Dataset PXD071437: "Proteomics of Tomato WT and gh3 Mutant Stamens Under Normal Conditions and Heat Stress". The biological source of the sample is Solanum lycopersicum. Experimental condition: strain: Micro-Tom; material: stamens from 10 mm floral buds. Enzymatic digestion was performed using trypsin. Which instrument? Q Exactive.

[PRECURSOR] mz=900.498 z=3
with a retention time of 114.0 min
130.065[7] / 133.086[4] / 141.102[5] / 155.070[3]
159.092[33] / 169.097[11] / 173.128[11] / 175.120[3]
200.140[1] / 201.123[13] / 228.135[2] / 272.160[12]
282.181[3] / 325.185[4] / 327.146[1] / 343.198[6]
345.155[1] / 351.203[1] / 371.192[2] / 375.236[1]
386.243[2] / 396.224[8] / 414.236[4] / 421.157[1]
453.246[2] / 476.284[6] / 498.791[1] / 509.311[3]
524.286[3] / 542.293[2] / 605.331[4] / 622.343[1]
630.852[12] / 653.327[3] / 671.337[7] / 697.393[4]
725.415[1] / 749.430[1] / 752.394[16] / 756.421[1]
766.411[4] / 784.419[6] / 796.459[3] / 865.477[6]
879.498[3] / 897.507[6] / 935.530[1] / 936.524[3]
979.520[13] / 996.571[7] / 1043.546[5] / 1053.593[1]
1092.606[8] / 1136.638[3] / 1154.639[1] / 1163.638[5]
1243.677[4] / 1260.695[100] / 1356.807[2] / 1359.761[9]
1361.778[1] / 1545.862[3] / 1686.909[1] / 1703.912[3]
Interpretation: SLAAAGAEILVGTWVPALNIFETSLR
How sure: 0.99
Modified residues: none | Calculated monoisotopic mass: 2698.4694 Da | Share of listed intensity explained: 90% | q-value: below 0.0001 | Precursor neutral mass: 2698.472 Da
Fragment assignments:
* 1260.70 = y11
* 159.09 = Imm-W
* 752.39 = y6
* 979.52 = y8
* 201.12 = b2
* 630.85 = y11^2+
* 272.16 = b3
* 173.13 = a2
* 169.10 = internal PA
* 1359.76 = y12
* 396.22 = b5-18
* 1092.61 = y9
* 671.34 = b8
* 996.57 = b11
* 865.48 = y7
* 343.20 = b4
* 784.42 = b9
* 897.51 = b10
* 476.28 = y4
* 1163.64 = y10
* 141.10 = internal PA-28
* 1243.68 = y11-17
* 325.19 = b4-18
* 605.33 = y5
* 414.24 = b5
* 766.41 = b9-18
* 1136.64 = b13-18
* 509.31 = internal PALNI
* 1703.91 = y15
* 282.18 = internal PAL
* 879.50 = b10-18
* 653.33 = b8-18
* 524.29 = b7-18
* 175.12 = y1
* 228.14 = internal LN
* 542.29 = b7
* 371.19 = internal GAEI
* 453.25 = b6-18
* 386.24 = a5
* 375.24 = y3
* 1053.59 = b12
* 1154.64 = b13
* 345.16 = internal GTW
* 756.42 = a9
* 622.34 = y11-17^2+
* 327.15 = internal GTW-18
* 200.14 = internal LN-28